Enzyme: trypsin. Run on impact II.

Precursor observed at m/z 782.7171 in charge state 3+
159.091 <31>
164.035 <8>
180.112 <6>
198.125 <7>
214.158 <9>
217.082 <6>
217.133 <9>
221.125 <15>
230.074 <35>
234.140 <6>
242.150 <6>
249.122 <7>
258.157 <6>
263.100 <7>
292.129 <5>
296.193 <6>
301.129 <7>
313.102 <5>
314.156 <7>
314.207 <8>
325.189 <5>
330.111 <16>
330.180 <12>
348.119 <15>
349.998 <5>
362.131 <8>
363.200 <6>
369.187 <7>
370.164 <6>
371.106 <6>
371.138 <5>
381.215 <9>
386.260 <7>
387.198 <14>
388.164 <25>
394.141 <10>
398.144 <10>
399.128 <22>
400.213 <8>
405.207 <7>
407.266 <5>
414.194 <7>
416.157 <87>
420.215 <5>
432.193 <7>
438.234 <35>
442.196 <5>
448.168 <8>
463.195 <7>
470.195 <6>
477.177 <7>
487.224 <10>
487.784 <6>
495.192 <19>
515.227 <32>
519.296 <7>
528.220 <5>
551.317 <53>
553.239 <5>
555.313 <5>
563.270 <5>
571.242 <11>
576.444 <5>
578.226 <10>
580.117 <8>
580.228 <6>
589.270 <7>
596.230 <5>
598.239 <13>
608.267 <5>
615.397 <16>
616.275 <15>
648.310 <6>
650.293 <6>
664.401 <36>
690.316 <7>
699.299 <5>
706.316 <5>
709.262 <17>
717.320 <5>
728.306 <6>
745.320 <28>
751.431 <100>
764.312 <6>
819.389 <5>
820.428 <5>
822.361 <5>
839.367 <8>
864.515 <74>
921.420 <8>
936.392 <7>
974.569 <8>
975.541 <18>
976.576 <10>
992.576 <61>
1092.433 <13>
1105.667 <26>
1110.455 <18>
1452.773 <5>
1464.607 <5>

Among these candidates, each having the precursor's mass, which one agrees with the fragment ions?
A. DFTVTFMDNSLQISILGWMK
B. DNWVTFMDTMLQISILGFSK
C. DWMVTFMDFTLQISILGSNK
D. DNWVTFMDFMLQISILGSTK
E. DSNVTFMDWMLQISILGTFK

Chosen: B (DNWVTFMDTMLQISILGFSK). Series b and y, matched ions: 1 for A, 15 for B, 1 for C, 5 for D and 0 for E.

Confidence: 0.99
Labelled peaks: 159.09 Imm-W, 217.08 internal DT, 230.07 b2, 234.14 y2, 242.15 internal LQ, 249.12 internal TF, 292.13 internal GFS, 301.13 internal NW, 314.21 internal ISI, 330.11 internal MDT-H2O, 348.12 internal MDT, 363.20 y3-H2O, 381.22 y3, 388.16 a3, 394.14 internal FMD, 398.14 b3-H2O, 399.13 b3-NH3, 416.16 b3, 438.23 y4, 487.78 y9-H2O²⁺, 495.19 internal TFMD, 515.23 b4, 551.32 y5, 616.28 b5, 664.40 y6, 745.32 b6-H2O, 751.43 y7, 864.52 y8, 974.57 y9-H2O, 975.54 y9-NH3, 992.58 y9, 1092.43 b9-H2O, 1105.67 y10, 1110.46 b9, 1452.77 y13, 1464.61 b12-H2O